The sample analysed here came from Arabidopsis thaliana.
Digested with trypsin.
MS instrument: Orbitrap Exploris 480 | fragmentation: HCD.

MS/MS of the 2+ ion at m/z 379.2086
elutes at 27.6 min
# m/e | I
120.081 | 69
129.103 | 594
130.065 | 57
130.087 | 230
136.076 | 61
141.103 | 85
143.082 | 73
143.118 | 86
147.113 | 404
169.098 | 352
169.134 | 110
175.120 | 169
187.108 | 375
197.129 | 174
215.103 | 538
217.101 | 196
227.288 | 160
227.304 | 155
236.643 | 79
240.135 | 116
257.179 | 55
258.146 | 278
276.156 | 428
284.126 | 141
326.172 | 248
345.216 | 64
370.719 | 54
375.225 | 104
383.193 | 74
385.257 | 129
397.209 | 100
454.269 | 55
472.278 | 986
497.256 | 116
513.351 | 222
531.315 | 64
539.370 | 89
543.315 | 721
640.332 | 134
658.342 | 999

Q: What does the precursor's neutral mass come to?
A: With 1.00728 as the proton mass, (m/z − 1.00728) × 2 = 756.403 Da.

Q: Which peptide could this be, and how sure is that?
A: VDAPVEK [confident, 99%]

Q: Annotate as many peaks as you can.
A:
129.103  y_1-H2O
130.087  y_1-NH3
141.103  internal AP-CO
147.113  y_1
169.098  internal AP
169.134  internal PV-CO
187.108  a_2
197.129  internal PV
215.103  b_2
236.643  y_4 2+
258.146  a_3
276.156  y_2
284.126  internal DAP
326.172  internal PVE
375.225  y_3
383.193  b_4
397.209  internal APVE
454.269  y_4-H2O
472.278  y_4
543.315  y_5
640.332  y_6-H2O
658.342  y_6

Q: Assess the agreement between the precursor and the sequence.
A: Theory gives m/z 379.2082; the error is then +1.2 ppm.

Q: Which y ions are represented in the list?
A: y1, y2, y3, y4, y5 and y6.

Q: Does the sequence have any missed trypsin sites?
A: No, none.

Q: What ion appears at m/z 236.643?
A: For m/z 236.643, the assignment is y_4 2+: the last 4 residues (PVEK), charge 2+.